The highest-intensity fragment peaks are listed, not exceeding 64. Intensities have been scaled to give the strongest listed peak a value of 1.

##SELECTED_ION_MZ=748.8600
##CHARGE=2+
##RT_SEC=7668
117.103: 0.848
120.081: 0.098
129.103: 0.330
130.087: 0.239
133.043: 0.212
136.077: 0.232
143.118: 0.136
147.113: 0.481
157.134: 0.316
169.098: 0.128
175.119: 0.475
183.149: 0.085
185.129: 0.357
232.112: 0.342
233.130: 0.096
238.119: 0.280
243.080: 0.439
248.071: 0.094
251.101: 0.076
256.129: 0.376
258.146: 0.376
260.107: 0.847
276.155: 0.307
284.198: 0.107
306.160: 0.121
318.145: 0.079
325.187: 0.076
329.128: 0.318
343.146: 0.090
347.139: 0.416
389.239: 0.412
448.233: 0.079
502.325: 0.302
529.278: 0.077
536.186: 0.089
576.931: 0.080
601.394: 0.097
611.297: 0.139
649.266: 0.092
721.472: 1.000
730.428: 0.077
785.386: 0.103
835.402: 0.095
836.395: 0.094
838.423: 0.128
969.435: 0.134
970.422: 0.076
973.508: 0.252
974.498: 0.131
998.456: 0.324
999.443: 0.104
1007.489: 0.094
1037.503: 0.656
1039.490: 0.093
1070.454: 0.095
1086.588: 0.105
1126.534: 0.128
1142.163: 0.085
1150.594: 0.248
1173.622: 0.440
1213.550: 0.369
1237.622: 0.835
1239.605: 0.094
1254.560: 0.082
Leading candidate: VC(cam)SIC(cam)M(ox)EVILEK
Certainty: 0.99
Monoisotopic mass: 1495.7085 Da; Precursor mass error: -2.0 ppm; Matched intensity: 47%; Protein match: E3 ubiquitin-protein ligase makorin-2 (MKRN2, Q9H000); Position in protein: 237-248; Taxon: Homo sapiens; Neutral mass: 1495.705 Da; Order taken from the database: V1-C2, C5-M6
Marked peaks:
- y1, 147.113
- y2, 276.155
- y3, 389.239
- y4, 502.325
- y5, 601.394
- y6, 730.428
- y8, 1037.503
- y9, 1150.594
- y10, 1237.622
- b2, 260.107
- b3, 347.139
- y1-H2O, 129.103
- y1-NH3, 130.087
- y2-H2O, 258.146
- y8-CH4SO, 973.508
- y9-CH4SO, 1086.588
- y10-CH4SO, 1173.622
- b3-H2O, 329.128
- a2, 232.112
- internal C(cam)M(ox)EV, 536.186
- imm(C(cam)), 133.043

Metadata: Origin (species): Homo sapiens. The sample: strain: HEK293T; material: cells; method: Q Exactive, data-dependent MS/MS. Enzymatic digestion was performed using trypsin. Tandem mass spectra were obtained by HCD.